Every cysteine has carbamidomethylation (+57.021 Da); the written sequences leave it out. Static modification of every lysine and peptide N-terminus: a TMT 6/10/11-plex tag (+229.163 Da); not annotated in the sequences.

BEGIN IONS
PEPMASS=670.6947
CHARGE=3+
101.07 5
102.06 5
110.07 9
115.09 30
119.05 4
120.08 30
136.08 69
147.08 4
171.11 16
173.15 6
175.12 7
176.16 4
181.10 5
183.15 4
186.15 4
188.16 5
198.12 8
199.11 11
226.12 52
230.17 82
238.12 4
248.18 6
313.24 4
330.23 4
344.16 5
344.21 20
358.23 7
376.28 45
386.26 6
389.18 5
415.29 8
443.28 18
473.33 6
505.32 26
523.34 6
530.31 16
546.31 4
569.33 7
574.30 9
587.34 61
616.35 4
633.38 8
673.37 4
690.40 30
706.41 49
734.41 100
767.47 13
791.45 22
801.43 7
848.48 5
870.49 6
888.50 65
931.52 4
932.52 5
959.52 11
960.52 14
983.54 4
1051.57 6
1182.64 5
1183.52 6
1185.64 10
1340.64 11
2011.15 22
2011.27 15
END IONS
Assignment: NVSGFPQYPTGQEK
Confidence: almost certain
Next best: none found
Elemental formula: C85[13C]8H142N20[15N]2O27
Mass error: -0.1 ppm
Matched intensity: 76%
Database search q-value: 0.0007
Protein: Transcription factor 20 (TCF20, Q9UGU0)
Position in protein: 720-733
Protein's organism: Homo sapiens
Fragment assignments: b5 (734.41), tag ion (230.17), Y immonium (136.08), y6 (888.50), b4 (587.34), int. PQ (226.12), a5 (706.41), y1 (376.28), y4 (690.40), F immonium (120.08), y2 (505.32), y5 (791.45), b1 (344.21), b2 (443.28), b3 (530.31), int. PT-CO (171.11), int. PT (199.11), b7 (959.52), a2 (415.29), y3 (633.38), int. PQ-CO (198.12), b4-H2O (569.33), y7 (1051.57), y6-H2O (870.49), int. PT-H2O (181.10), Q immonium (101.07), int. PQY (389.18), E immonium (102.06), a7 (931.52), y3-NH3 (616.35), y4-NH3 (673.37)

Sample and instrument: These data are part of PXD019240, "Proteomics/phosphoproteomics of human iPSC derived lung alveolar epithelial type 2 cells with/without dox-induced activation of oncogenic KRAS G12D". Organism: Homo sapiens. Recorded for this sample: strain: iPSC line with NKX2-1 GFP and SFTPC tdTomato reporters; material: iPSC-derived alveolar epithelial type 2 cells; genotype: doxycycline-inducible KRAS G12D in AAVS1; extract: whole proteome; tmt mix: doxycycline vs vehicle. Digestion protease: trypsin. Source instrument: Q Exactive HF-X. The peak lists were processed by MaxQuant, which moves fragments of known charge to their 1+ m/z.